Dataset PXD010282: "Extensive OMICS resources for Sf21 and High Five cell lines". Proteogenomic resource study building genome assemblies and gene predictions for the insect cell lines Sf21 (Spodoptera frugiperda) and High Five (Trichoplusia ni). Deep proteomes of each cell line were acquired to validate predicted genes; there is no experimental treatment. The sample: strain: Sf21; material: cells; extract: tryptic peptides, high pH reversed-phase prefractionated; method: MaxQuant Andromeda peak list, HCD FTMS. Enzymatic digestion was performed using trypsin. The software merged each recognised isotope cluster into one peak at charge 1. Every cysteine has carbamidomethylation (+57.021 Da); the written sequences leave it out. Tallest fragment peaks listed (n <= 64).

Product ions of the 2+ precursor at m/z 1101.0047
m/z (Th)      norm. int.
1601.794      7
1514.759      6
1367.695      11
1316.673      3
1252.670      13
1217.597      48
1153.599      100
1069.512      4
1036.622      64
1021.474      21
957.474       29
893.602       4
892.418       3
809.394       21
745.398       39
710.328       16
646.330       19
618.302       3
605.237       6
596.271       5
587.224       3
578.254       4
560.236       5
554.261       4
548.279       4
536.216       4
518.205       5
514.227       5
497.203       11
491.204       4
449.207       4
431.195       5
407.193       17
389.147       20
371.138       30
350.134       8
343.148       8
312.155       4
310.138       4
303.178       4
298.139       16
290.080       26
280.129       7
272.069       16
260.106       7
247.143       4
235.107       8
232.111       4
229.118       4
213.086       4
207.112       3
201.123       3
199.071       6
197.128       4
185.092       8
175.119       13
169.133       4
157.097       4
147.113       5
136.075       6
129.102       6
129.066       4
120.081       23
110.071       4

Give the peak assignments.
y1 +R at 175.119 | y3 +GA at 303.178 | y6 +PM(ox)Y at 710.328 | y7 +V at 809.394 | y9 +PD at 1021.474 | y11 +PV at 1217.597 | y12 +V at 1316.673 | b2 +EC at 290.080 | b3 +V at 389.147 | b4 +F at 536.216 | y6-CH4SO at 646.330 | y7-CH4SO at 745.398 | y9-CH4SO at 957.474 | y11-CH4SO at 1153.599 | y12-CH4SO at 1252.670 | y13-CH4SO at 1367.695 | y14-CH4SO at 1514.759 | y15-CH4SO at 1601.794 | b2-H2O at 272.069 | b3-H2O at 371.138 | b4-H2O at 518.205 | b5-H2O at 605.237 | int. DVP at 312.155 | int. SFD at 350.134 | int. FSFD at 497.203 | imm F at 120.081 | imm Y at 136.075

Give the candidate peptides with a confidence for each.
ECVFSFDVPVPDVPM(ox)YGAR
Certainty: 0.99

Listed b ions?
b2, b3 and b4.

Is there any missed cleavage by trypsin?
The peptide contains none.

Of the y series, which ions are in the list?
y1, y3, y6, y7, y9, y11 and y12.